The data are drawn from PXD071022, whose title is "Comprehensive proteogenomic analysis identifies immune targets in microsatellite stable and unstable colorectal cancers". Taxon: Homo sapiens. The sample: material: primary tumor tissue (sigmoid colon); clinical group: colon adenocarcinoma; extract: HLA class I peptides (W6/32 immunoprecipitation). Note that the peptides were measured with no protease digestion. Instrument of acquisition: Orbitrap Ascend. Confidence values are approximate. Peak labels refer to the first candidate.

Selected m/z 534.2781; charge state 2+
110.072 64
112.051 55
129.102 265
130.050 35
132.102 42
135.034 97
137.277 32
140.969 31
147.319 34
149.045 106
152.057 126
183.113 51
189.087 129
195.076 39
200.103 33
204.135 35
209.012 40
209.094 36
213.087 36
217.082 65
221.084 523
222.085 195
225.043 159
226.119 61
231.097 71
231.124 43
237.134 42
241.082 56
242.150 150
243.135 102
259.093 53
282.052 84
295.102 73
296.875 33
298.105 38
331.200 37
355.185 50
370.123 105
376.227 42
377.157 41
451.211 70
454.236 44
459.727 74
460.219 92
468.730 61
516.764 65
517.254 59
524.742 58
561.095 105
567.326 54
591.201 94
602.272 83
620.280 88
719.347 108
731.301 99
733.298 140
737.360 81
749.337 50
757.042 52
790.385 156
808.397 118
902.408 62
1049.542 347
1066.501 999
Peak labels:
790.39 → b7-H2O+
242.15 → y2-H2O+
808.40 → b7+
719.35 → b6-H2O+
243.14 → y2-NH3+
460.22 → b8-NH3++
620.28 → b5-H2O+
737.36 → b6+
459.73 → b8-H2O++
231.10 → a2+
110.07 → imm(H)
468.73 → b8++
241.08 → b2-H2O+
567.33 → y5+
259.09 → b2+
132.10 → y1+
331.20 → y3+
Putative peptide: EENKHVAQL
Conf.: 99%
Competing matches: n/a
Chemical formula: C45H74N14O16
Precursor error: +0.9 ppm
Share of listed intensity explained: 22%
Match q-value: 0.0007
Source protein: tRNA pseudouridine synthase Pus10 (PUS10, Q3MIT2)